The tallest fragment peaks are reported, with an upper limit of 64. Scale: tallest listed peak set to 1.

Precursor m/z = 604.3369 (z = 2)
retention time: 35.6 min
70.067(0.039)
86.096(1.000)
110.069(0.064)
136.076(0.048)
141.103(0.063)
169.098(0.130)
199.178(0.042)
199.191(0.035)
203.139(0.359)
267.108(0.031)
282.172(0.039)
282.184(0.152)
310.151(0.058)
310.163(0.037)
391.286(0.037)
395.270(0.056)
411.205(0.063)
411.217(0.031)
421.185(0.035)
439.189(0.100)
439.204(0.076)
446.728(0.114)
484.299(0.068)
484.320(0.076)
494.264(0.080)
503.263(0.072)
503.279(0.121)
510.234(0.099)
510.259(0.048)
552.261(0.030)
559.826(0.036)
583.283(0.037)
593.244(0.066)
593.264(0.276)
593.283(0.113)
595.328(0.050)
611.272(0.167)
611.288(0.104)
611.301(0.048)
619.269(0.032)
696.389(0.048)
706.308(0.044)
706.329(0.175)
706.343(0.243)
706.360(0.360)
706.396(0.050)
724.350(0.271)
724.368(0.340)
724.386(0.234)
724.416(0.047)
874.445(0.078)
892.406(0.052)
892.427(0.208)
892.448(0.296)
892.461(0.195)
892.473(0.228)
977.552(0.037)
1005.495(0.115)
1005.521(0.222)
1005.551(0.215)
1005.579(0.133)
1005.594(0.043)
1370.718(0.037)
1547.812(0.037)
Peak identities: 70.067 is P immonium, 86.096 is L/I immonium, 110.069 is H immonium, 141.103 is int. PA-CO, 169.098 is int. PA, 203.139 is y2, 267.108 is int. HE, 282.184 is int. IPA, 310.151 is b3, 411.217 is b8 2+, 421.185 is b4-H2O, 439.189 is b4, 446.728 is b9 2+, 484.320 is y5, 494.264 is b10-H2O 2+, 503.279 is b10 2+, 510.234 is b5, 583.283 is a6, 593.264 is b6-H2O, 595.328 is parent-H2O 2+, 611.272 is b6, 706.360 is b7-H2O, 724.368 is b7, 874.445 is b9-H2O, 892.448 is b9, 1005.551 is b10
Candidates:
1. TAHEATIPALLA - 0.99
Modifications: none; Formula: C54H90N14O17; Explained intensity: 56%; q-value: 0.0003; Protein: Phosphoribosylformylglycinamidine synthase subunit PurL (purL, A0ABM9GZF7); Organism: Streptomyces globisporus; Observed mass: 1206.659 Da

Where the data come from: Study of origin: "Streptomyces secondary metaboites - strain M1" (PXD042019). The sample derives from Streptomyces globisporus. The protease used was trypsin. The spectra were recorded on TripleTOF 5600.